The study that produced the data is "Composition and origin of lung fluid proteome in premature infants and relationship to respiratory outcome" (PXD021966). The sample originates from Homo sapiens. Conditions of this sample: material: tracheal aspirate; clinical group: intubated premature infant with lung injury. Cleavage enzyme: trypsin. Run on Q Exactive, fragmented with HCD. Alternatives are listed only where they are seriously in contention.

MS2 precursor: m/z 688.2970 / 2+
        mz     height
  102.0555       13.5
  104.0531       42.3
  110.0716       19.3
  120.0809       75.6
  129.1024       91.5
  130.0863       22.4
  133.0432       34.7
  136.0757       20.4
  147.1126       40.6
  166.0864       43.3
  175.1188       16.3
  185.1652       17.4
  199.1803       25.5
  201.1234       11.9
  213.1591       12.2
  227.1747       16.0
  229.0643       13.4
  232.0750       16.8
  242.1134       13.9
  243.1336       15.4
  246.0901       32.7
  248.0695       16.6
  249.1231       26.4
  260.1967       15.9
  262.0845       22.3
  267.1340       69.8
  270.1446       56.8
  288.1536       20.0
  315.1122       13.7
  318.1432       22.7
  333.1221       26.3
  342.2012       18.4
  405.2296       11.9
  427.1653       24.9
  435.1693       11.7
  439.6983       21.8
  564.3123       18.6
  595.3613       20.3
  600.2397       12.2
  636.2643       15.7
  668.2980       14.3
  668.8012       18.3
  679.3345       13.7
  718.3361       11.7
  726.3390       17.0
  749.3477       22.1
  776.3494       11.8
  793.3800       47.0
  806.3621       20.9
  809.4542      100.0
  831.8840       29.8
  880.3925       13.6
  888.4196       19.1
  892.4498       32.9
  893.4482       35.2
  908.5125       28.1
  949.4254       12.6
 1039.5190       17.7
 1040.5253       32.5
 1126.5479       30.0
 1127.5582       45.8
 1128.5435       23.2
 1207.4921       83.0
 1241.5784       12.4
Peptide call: C[+57.0215]STSSLLEAC[+57.0215]TF, probability 0.99
Mods: carbamidomethylation on C1 and carbamidomethylation on C10; Molecular formula: C56H90N14O22S2; Theoretical neutral mass: 1374.5796 Da; Precursor error: -0.1 ppm; Share of listed intensity explained: 27%; From protein: Serotransferrin (TF, P02787); Cleavage: one end was not made by the enzyme; Order not shown by the fragments: C1-S2, T3-L6, E8-A9
Fragment ions:
m/z 102.0555: imm. E
m/z 120.0809: imm. F
m/z 133.0432: a1
m/z 166.0864: y1
m/z 248.0695: b2
m/z 249.1231: y2-H2O
m/z 267.1340: y2
m/z 270.1446: internal-SSL-H2O
m/z 288.1536: internal-SSL
m/z 315.1122: internal-AC[+57.0215]T-H2O
m/z 333.1221: internal-AC[+57.0215]T
m/z 427.1653: y3
m/z 636.2643: b6
m/z 749.3477: b7
m/z 949.4254: b9